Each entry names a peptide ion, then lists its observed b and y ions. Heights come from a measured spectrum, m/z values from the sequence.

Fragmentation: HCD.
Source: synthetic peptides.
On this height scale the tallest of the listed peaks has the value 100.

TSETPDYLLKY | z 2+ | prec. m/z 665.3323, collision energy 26
182.08 9 y(1)
189.09 29 b(2)
310.18 23 y(2)
318.13 17 b(3)
419.18 18 b(4)
423.26 10 y(3)
456.25 12 y(7)(2+)
506.77 5 y(8)(2+)
536.34 6 y(4)
699.41 10 y(5)
814.43 8 y(6)
907.40 4 b(8)
911.49 100 y(7)
1012.53 46 y(8)
1020.49 7 b(9)
1141.58 41 y(9)
1148.58 2 b(10)
1228.61 9 y(10)

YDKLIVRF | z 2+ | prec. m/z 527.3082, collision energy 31
166.09 11 y(1)
388.26 34 y(6)(2+)
407.19 10 b(3)
421.26 38 y(3)
445.78 25 y(7)(2+)
520.28 21 b(4)
534.34 83 y(4)
647.42 100 y(5)
775.52 42 y(6)
890.55 17 y(7)

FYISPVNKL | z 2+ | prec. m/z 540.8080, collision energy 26
132.10 1 y(1)
260.20 5 y(2)
285.68 7 y(5)(2+)
311.14 100 b(2)
329.20 1 y(6)(2+)
374.24 11 y(3)
385.74 3 y(7)(2+)
424.22 12 b(3)
467.27 2 y(8)(2+)
473.31 2 y(4)
511.26 7 b(4)
570.36 47 y(5)
657.39 72 y(6)
707.38 1 b(6)
770.48 78 y(7)
933.54 9 y(8)

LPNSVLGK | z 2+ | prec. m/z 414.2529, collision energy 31
147.11 11 y(1)
204.13 9 y(2)
211.14 5 b(2)
317.22 7 y(3)
325.19 1 b(3)
357.71 100 y(7)(2+)
416.29 2 y(4)
503.32 9 y(5)
511.29 4 b(5)
617.36 28 y(6)
714.41 40 y(7)

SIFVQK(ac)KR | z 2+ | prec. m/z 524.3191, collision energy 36
175.12 18 y(1)
201.12 39 b(2)
301.19 5 y(4)(2+)
303.21 7 y(2)
348.19 18 b(3)
350.73 19 y(5)(2+)
424.26 39 y(6)(2+)
447.26 1 b(4)
473.32 21 y(3)
480.80 3 y(7)(2+)
601.38 75 y(4)
700.45 57 y(5)
847.51 100 y(6)